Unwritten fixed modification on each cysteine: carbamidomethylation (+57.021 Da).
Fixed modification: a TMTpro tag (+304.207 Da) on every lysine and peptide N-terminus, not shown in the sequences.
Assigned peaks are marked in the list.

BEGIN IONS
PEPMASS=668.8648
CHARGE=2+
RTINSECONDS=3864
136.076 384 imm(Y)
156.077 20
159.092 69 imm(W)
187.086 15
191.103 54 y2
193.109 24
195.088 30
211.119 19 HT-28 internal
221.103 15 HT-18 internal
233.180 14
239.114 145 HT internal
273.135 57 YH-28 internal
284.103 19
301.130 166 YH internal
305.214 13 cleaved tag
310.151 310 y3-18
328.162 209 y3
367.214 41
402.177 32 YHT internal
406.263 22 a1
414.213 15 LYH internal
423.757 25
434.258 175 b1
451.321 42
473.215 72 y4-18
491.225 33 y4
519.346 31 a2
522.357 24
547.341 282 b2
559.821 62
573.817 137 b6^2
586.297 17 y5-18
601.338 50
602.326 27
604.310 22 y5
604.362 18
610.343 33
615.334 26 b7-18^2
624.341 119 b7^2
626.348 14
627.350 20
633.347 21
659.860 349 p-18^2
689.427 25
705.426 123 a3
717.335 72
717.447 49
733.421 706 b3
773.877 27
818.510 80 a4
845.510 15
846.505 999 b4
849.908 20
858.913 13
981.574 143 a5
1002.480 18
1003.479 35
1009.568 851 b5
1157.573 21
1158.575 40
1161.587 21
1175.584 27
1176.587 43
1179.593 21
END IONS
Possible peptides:
1) ELWLYHTA | 99%
Modified residues: only the fixed ones
Elemental formula: C58[13C]7H94N12[15N]2O16
Calculated mass: 1335.7148 Da
Matched intensity: 86%
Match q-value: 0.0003
Protein: Volume-regulated anion channel subunit LRRC8A (Lrrc8a, Q80WG5)
Measured neutral mass: 1335.715 Da
Termini: one end was not made by the enzyme
Residues the ladder does not order: none

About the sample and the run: Organism: Mus musculus. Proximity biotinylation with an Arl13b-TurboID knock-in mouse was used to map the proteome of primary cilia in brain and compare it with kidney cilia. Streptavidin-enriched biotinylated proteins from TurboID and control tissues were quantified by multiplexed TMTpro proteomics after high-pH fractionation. The sample: extract: streptavidin-enriched biotinylated proteins; fraction: fraction 6. Digested with trypsin. MS2 fragmentation method: HCD.